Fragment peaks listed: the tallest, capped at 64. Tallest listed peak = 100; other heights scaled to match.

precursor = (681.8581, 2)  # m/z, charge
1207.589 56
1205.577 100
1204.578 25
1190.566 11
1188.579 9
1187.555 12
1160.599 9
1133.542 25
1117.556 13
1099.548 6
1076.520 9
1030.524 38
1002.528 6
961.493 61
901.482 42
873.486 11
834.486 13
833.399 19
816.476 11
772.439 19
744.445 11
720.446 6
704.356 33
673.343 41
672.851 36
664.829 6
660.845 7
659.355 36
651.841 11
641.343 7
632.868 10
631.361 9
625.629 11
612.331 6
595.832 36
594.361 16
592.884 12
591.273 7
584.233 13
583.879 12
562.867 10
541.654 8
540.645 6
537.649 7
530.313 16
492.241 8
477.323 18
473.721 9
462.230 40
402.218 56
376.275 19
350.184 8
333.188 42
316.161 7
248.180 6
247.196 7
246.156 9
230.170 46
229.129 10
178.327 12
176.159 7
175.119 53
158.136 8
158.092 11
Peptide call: GDK(tmt)EIEESAR (confident)
Molecular formula: C53[13C]4H96N15[15N]O22; Theoretical neutral mass: 1361.6990 Da; Precursor error: +2.0 ppm; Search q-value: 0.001; Source protein: Titin (Ttn, A2ASS6); Location: 25451-25460; Organism: Mus musculus; Residues the ladder does not order: G1-D2
Interpreted peaks: {"y1": 175.119, "y2": 246.156, "y3": 333.188, "y4": 462.230, "y5": 591.273, "y6": 704.356, "y7": 833.399, "y8²⁺": 595.832, "b3": 530.313, "b4": 659.355, "b5": 772.439, "b6": 901.482, "b7": 1030.524, "b8": 1117.556, "y1-NH3": 158.092, "y2-NH3": 229.129, "y3-NH3": 316.161, "b4-H2O": 641.343, "b8-H2O": 1099.548, "a4": 631.361, "a5": 744.445, "a6": 873.486, "a7": 1002.528, "p-H2O²⁺": 672.851, "p-NH3²⁺": 673.343, "cleaved tag": 230.170}

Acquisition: Derived from Mus musculus. Conditions of this sample: strain: C57BL/6J; material: quadriceps muscle; extract: TiO2 phosphopeptide enrichment (acetyl-lysine flow-through); sex: male; mixed groups: young, aged, aged + Corylin, pooled reference. Peptides were generated by digestion with trypsin. The peptides were measured on Orbitrap Fusion Lumos.